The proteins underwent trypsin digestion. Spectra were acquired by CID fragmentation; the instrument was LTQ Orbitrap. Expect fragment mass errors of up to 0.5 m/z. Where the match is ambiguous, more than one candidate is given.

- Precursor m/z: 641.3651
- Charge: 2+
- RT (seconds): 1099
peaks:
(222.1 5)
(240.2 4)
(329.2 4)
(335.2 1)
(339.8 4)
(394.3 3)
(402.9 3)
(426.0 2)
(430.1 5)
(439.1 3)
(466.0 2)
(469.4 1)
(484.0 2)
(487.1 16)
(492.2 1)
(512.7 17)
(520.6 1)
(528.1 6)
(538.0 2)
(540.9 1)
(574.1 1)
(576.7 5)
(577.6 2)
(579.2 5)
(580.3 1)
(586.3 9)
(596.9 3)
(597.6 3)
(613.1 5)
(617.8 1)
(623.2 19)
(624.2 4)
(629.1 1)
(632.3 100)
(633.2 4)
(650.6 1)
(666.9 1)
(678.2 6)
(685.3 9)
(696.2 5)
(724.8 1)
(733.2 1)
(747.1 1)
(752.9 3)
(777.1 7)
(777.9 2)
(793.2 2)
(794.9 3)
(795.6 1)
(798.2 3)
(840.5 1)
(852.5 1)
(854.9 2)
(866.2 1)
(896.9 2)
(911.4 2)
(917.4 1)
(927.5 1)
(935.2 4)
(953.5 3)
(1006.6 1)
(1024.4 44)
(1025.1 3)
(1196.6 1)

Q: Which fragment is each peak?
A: 329.2 is y3 +PGR; 430.1 is y4 +T; 487.1 is y5 +G; 586.3 is y6 +V; 685.3 is y7 +V; 798.2 is y8 +I; 1024.4 is y10 +PE; 512.7 is y10 2+; 576.7 is y11 2+ +K; 696.2 is b6; 953.5 is b9 +VGT; 240.2 is b2-H2O; 466.0 is b4-H2O; 579.2 is b5-H2O; 678.2 is b6-H2O; 632.3 is parent-H2O 2+

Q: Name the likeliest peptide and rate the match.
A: EKPEIVVGTPGR
ID confidence: 0.99

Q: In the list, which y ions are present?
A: y3, y4, y5, y6, y7, y8, y10 and y11.

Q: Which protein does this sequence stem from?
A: Superfamily II DNA/RNA helicase (C8U37_11046, A0A2T5IJX8), residues 115 to 126.